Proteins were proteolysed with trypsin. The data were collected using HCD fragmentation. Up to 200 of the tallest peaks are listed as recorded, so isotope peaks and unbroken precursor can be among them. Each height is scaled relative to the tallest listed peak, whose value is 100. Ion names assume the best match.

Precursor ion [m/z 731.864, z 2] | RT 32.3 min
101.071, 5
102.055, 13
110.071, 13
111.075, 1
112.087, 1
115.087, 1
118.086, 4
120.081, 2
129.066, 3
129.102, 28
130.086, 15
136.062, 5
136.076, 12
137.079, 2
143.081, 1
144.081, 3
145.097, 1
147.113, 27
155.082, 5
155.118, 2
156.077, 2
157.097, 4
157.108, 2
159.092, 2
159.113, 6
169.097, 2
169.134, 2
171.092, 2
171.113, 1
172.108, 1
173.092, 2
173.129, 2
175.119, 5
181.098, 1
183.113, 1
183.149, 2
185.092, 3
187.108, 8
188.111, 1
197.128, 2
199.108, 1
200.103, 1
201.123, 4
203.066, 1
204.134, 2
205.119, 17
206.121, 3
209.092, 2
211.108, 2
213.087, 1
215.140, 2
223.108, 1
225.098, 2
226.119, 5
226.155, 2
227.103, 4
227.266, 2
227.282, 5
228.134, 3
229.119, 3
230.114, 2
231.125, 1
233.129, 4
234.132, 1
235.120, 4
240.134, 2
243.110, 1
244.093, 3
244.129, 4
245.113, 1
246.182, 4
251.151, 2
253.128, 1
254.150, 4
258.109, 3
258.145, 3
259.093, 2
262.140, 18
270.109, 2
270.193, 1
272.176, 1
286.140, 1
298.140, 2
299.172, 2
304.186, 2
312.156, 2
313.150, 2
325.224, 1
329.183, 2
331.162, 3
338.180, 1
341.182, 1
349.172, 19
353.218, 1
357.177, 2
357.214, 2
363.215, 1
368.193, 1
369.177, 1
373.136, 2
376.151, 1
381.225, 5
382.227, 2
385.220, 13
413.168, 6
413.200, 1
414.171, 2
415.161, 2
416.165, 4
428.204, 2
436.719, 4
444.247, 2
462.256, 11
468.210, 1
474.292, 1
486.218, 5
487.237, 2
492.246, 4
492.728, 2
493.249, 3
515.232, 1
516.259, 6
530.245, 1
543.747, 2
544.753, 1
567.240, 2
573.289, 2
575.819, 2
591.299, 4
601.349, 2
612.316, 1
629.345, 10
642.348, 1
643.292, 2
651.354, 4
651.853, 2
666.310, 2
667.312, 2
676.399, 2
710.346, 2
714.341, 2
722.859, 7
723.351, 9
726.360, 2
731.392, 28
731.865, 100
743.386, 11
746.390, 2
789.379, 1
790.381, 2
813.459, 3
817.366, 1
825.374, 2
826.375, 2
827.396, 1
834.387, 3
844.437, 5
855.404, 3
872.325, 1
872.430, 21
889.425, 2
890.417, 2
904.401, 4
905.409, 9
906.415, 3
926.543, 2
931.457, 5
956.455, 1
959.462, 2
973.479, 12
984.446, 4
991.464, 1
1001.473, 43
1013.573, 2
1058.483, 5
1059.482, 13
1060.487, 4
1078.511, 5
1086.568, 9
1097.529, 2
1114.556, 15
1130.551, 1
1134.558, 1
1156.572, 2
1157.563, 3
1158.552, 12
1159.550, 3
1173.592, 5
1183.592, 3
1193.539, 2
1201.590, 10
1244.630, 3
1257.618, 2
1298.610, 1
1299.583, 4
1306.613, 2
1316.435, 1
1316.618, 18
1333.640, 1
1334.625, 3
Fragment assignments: y1 (147.113); y2 (262.140); y3 (349.172); y4 (462.256); y5 (591.299); y7 (834.387); y9 (1078.511); y10 (1193.539); y11 (1306.613); b2 (270.193); b3 (385.220); b4 (516.259); b5 (629.345); b6 (743.386); b7 (872.430); b7²⁺ (436.719); b8 (1001.473); b9 (1114.556); b10 (1201.590); b11 (1316.618); y1-H2O (129.102); y1-NH3 (130.086); y2-H2O (244.129); y2-NH3 (245.113); y3-H2O (331.162); y4-H2O (444.247); y5-H2O (573.289); y7-NH3 (817.366); b3-NH3 (368.193); b5-NH3 (612.316); b6-NH3 (726.360); b7-NH3 (855.404); b7-NH3²⁺ (428.204); b8-NH3 (984.446); b8-NH3²⁺ (492.728); b9-NH3 (1097.529); b11-H2O (1298.610); b11-NH3 (1299.583); a5 (601.349); a7 (844.437); a8 (973.479); a9 (1086.568); a10 (1173.592); prec-H2O²⁺ (722.859); prec-NH3²⁺ (723.351); prec²⁺ (731.865); int. LS-CO (173.129); int. LS-H2O (183.113); int. LS (201.123); int. SD (203.066); int. LN (228.134); int. LD (229.119); int. NE (244.093); int. EE (259.093); int. LNE (357.177); int. NEE (373.136); int. LNEE (486.218); E immonium (102.055); R-NH3 immonium (112.087)
Rank 1: RLDMLNEELSDK (confidence 99%)
PTMs: none
Monoisotopic mass: 1461.7133 Da
Observed mass: 1461.713 Da